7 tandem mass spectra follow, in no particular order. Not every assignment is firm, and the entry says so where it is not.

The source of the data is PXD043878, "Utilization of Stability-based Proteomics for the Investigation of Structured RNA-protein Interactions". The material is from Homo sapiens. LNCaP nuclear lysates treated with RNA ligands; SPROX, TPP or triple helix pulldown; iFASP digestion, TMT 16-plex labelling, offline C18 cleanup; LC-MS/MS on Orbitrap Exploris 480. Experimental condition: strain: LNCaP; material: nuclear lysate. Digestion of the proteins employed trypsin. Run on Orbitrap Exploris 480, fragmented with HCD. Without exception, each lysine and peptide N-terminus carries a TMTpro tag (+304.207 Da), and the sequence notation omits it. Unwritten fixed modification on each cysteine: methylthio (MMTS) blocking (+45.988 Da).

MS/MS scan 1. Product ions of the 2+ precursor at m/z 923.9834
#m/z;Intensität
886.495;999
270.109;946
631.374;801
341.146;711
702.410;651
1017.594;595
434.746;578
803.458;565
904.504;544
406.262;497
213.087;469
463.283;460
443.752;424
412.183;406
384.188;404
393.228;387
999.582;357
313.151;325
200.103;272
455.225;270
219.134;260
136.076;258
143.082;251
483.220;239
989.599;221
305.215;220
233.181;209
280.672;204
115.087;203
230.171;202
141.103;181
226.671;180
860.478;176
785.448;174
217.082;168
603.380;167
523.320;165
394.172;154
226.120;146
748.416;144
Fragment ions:
  115.087 int(AA-CO)
  143.082 int(AA)
  200.103 int(GAA)
  213.087 int(PD)
  217.082 int(ES)
  219.134 y2
  226.120 int(GPA)
  270.109 int(PDG)
  305.215 tag ion
  341.146 int(PDGA)
  406.262 b1
  412.183 int(PDGAA)
  463.283 b2
  483.220 int(PDGAAA)
  603.380 a4
  631.374 b4
  702.410 b5
  785.448 b6-H2O
  803.458 b6
  886.495 b7-H2O
  904.504 b7
  989.599 a8
  999.582 b8-H2O
  1017.594 b8
Possible peptides: {"TGPAATTLPDGAAAESL": 0.99}
Theoretical neutral mass: 1845.9645 Da
Share of listed intensity explained: 71%
Bond coverage: 8 of 16

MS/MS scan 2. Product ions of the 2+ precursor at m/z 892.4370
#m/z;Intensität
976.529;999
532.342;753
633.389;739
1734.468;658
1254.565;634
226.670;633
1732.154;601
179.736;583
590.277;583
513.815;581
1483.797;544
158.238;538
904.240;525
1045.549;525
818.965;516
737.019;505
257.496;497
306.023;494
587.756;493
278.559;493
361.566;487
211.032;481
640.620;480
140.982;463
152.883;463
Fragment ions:
  532.342 b3
  633.389 b4
  976.529 b7
  1254.565 b9
Possible peptides: {"LGGTIDDCELVEGL": 0.65}

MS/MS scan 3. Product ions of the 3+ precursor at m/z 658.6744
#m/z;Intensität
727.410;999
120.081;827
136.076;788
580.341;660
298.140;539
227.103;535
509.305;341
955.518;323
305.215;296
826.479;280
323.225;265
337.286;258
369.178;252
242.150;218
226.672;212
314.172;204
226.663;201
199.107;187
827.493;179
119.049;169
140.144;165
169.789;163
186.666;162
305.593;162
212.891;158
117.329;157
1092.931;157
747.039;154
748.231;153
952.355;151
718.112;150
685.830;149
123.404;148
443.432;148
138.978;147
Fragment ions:
  120.081 immonium F
  136.076 immonium Y
  199.107 int(PE-CO)
  227.103 int(PE)
  242.150 y2-H2O
  298.140 int(PEA)
  305.215 tag ion
  314.172 y3-NH3
  369.178 int(PEAA)
  509.305 b2
  580.341 b3
  727.410 b4
  826.479 b5
  955.518 b6
Possible peptides: {"GFAFVEYEVPEAAQL": 0.55}

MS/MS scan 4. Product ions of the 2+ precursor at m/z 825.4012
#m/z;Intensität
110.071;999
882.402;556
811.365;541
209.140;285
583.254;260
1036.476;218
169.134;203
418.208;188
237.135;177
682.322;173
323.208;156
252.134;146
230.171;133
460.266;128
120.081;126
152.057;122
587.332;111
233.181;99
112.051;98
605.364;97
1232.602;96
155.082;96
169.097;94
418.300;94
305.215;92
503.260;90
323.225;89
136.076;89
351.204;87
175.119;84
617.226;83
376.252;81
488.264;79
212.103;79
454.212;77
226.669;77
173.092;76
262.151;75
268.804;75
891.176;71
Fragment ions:
  110.071 immonium H
  136.076 immonium Y
  155.082 int(PG)
  169.097 int(AP)
  209.140 int(VH-CO)
  237.135 int(VH)
  252.134 int(PGP)
  305.215 tag ion
  351.204 int(PGPV)
  418.208 y3
  454.212 b1
  488.264 int(PGPVH)
  583.254 b2
  587.332 int(PGPVHV)
  682.322 b3
  811.365 b4
  882.402 b5
  1036.476 b7
  1232.602 b9
Possible peptides: {"CEVEAPGPVHVY": 0.99}
Theoretical neutral mass: 1648.7914 Da
Share of listed intensity explained: 67%
Bond coverage: 7 of 11

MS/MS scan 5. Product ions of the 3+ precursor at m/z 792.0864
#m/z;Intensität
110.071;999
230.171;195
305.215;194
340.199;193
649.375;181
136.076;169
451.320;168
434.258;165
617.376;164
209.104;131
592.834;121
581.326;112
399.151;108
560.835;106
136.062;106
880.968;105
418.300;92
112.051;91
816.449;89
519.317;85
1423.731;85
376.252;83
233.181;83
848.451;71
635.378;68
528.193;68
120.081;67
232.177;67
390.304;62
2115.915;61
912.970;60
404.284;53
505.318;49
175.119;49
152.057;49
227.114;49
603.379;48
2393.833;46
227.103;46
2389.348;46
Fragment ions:
  110.071 immonium H
  305.215 tag ion
  340.199 y3
  399.151 int(PGED)
  519.317 b4^2
  528.193 int(PGEDE)
  592.834 b5^2
  649.375 b6^2
  848.451 b10^2
  912.970 b11^2
Possible peptides: {"KDGQM[Oxidation]LPGEDEPLHAL": 0.85}
Theoretical neutral mass: 2373.2495 Da
Share of listed intensity explained: 43%
Bond coverage: 6 of 15

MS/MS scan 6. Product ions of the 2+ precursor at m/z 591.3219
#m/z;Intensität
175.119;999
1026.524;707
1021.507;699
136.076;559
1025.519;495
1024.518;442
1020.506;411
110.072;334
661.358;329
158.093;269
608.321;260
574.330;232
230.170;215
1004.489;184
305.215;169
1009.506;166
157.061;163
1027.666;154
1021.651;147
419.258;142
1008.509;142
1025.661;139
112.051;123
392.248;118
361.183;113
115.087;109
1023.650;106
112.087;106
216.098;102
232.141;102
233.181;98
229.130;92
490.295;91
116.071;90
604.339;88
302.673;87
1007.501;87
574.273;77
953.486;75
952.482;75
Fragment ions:
  112.087 immonium R-NH3
  158.093 y1-NH3
  175.119 y1
  229.130 y2-NH3
  305.215 tag ion
  392.248 b1
  574.330 y5
  608.321 b3
Possible peptides: {"SSELSQAR": 0.35}

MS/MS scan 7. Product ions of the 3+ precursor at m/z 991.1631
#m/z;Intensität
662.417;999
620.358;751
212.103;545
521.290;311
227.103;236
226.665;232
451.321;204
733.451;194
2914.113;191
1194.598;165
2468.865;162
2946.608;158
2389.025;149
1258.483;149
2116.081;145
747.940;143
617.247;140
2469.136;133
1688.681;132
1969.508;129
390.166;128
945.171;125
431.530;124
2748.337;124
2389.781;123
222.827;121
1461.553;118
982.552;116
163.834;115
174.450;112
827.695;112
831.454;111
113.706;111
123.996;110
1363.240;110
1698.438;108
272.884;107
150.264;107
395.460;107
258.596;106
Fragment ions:
  390.166 int(PEY)
  451.321 y1
  521.290 b2
  620.358 b3
  662.417 y3
  733.451 y4
  831.454 b5
  1194.598 b8
Possible peptides: {"SEVPNFSEPNPEYSTQQAPNK": 0.90}
Theoretical neutral mass: 2970.4856 Da
Share of listed intensity explained: 38%
Bond coverage: 7 of 20